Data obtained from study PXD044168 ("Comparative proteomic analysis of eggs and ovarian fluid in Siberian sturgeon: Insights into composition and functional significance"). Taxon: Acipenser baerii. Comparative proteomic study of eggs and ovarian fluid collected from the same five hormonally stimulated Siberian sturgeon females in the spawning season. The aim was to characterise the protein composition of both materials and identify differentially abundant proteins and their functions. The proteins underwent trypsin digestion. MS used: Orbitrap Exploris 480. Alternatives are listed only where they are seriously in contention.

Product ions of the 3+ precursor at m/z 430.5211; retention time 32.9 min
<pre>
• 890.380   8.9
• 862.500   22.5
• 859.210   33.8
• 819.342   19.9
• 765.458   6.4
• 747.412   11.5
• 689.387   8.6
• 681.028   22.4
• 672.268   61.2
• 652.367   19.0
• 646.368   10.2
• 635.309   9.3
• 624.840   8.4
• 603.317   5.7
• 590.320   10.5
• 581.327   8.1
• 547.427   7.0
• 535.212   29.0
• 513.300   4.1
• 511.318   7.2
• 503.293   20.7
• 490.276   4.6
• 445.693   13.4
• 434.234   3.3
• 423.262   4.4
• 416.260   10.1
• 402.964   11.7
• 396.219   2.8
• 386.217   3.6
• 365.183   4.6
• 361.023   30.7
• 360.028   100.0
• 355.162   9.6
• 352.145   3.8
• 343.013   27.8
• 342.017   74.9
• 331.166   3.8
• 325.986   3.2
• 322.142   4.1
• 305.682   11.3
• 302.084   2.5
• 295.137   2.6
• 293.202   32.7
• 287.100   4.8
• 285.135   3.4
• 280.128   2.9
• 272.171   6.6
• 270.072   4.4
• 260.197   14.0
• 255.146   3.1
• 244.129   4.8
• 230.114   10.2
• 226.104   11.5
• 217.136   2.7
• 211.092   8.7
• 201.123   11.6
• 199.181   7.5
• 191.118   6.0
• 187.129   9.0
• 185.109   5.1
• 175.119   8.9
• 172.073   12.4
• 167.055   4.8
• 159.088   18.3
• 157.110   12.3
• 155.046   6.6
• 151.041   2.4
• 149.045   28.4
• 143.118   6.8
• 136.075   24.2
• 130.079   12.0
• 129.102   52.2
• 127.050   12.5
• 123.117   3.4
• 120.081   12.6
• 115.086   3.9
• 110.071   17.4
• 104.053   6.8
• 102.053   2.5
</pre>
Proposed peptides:
- GNDIAFHC[+45.9877]NPR [confident]
Monoisotopic mass: 1288.5441 Da
Cleavages seen: 9 of 10
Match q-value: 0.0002
Peaks accounted for:
  110.071 immonium H
  120.081 immonium F
  155.046 b2-NH3
  157.110 y1-H2O
  172.073 b2
  175.119 y1
  255.146 y2-NH3
  270.072 b3-NH3
  272.171 y2
  287.100 b3
  386.217 y3
  445.693 y7^2
  535.212 y4
  672.268 y5
  819.342 y6
  890.380 y7